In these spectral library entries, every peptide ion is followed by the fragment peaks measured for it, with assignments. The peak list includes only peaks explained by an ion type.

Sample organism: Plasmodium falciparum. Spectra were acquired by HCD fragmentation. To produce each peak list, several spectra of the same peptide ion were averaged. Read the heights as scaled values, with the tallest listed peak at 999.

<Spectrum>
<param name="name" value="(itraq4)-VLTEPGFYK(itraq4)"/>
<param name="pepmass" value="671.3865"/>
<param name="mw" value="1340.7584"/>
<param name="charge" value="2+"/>
<masses>136.076 145.109 216.183 244.178 291.216 357.264 440.300 454.281 569.341 587.356 601.348 658.371 755.423 866.458 985.514 1098.604</masses>
<heights>408 725 108 234 921 121 210 264 87 322 100 93 999 125 147 147</heights>
<assignment>"imm Y" "cleaved tag" "a1" "b1" "y1" "b2" "b3-H2O" "y2" "b4-H2O" "b4" "y3" "y4" "y5" "y6-H2O" "y7" "y8"</assignment>
</Spectrum>
Probability: 99%